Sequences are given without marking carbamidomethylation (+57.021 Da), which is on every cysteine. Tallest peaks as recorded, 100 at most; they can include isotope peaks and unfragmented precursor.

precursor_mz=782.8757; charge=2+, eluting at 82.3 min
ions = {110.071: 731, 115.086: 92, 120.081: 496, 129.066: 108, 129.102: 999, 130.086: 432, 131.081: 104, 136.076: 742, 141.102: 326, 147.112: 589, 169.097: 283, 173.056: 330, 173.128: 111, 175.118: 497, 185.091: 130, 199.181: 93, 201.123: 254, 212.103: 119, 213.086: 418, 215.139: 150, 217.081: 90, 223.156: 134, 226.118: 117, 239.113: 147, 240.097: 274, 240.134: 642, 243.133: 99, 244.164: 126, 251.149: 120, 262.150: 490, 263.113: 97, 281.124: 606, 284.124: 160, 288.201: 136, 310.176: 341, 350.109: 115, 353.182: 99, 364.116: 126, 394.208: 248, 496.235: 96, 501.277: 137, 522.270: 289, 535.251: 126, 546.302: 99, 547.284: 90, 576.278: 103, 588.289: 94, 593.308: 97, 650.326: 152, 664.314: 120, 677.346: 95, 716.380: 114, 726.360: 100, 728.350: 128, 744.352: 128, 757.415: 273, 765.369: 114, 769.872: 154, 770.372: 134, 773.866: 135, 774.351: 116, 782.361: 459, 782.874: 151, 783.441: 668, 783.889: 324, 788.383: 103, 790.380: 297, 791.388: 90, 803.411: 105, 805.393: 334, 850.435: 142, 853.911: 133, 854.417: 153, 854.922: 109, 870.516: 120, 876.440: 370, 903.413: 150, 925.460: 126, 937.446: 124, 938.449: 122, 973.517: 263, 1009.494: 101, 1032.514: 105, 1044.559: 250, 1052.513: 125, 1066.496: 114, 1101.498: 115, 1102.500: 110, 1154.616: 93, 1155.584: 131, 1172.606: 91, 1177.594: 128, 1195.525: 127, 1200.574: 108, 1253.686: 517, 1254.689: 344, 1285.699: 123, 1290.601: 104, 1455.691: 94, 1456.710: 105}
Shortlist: {"QQLEEFGWANSQK": "99%"}
Mods: none | Chemical formula: C69H101N19O23 | Calculated monoisotopic mass: 1563.7318 Da | Precursor mass error: +3.2 ppm | Precursor neutral mass: 1563.737 Da | Order not shown by the fragments: Q1-L3, G7-W8, A9-Q12
What each peak is:
| m/z | ion |
|---|---|
| 120.081 | F immonium |
| 129.102 | y1-18 |
| 130.086 | y1-17 |
| 147.112 | y1 |
| 239.113 | b2-18 |
| 240.097 | b2-17 |
| 353.182 | b3-17 |
| 547.284 | y5 |
| 773.866 | precursor-18(2+) |
| 774.351 | precursor-17(2+) |
| 782.874 | precursor(2+) |
| 790.380 | y7 |
| 791.388 | y7+i |
| 937.446 | y8 |
| 938.449 | y8+i |
| 1066.496 | y9 |
| 1195.525 | y10 |
| 1290.601 | y11-18 |

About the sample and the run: The sample comes from Mus musculus. Conditions of this sample: material: whole brain; genotype: wild type (Grb2 fl/fl control). Proteins were subjected to digestion with trypsin. These are HCD spectra acquired on Q Exactive Plus.